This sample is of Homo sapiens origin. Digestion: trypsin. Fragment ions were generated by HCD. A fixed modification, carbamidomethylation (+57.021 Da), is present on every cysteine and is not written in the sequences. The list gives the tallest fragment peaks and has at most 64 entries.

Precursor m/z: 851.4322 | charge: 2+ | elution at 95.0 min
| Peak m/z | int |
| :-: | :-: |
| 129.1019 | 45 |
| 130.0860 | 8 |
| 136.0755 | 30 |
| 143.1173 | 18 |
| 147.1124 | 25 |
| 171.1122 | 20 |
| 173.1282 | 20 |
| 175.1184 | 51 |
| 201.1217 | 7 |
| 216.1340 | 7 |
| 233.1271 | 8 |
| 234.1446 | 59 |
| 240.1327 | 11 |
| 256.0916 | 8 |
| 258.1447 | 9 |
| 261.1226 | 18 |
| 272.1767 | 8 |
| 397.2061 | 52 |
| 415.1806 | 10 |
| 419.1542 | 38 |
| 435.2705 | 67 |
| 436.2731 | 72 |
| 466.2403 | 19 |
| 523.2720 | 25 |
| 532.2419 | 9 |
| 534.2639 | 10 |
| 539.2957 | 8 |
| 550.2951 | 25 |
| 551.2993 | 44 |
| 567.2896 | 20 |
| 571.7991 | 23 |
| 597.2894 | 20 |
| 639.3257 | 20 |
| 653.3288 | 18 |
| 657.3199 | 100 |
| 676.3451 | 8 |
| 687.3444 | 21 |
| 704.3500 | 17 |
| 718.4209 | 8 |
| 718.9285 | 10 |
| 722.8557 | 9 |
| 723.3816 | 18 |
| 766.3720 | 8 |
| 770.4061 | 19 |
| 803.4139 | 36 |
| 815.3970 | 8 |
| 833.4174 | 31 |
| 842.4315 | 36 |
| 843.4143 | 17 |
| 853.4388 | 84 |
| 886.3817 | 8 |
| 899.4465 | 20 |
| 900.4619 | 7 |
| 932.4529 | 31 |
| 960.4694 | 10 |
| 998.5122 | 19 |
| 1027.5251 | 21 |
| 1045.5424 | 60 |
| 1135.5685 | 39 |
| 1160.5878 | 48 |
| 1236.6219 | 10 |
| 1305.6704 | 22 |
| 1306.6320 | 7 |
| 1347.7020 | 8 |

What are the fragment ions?
147.1124: y1 +K | 234.1446: y2 +S | 397.2061: y3 +Y | 657.3199: y5 +PY | 770.4061: y6 +L | 899.4465: y7 +E | 998.5122: y8 +V | 1135.5685: y9 +H | 1236.6219: y10 +T | 687.3444: y11^2 +H | 722.8557: y12^2 +A | 766.3720: y13^2 +S | 171.1122: b2 +GL | 258.1447: b3 +S | 466.2403: b5 +AH | 567.2896: b6 +T | 704.3500: b7 +H | 803.4139: b8 +V | 932.4529: b9 +E | 1045.5424: b10 +L | 523.2720: b10^2 | 571.7991: b11^2 +P | 1305.6704: b12 +Y | 653.3288: b12^2 | 129.1019: y1-18 | 130.0860: y1-17 | 216.1340: y2-18 | 240.1327: b3-18 | 1027.5251: b10-18 | 143.1173: a2 | 539.2957: a6 | 842.4315: precursor-18^2 | 173.1282: int. LS-28 | 201.1217: int. LS | 233.1271: int. PY-28 | 261.1226: int. PY | 136.0755: immonium Y

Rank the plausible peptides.
GLSAHTHVELPYYSK
Match probability: 99%

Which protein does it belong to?
Origin recognition complex subunit 5 (ORC5, O43913), residues 293 to 307.

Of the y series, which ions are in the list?
y1, y2, y3, y5, y6, y7, y8, y9, y10, y11, y12 and y13.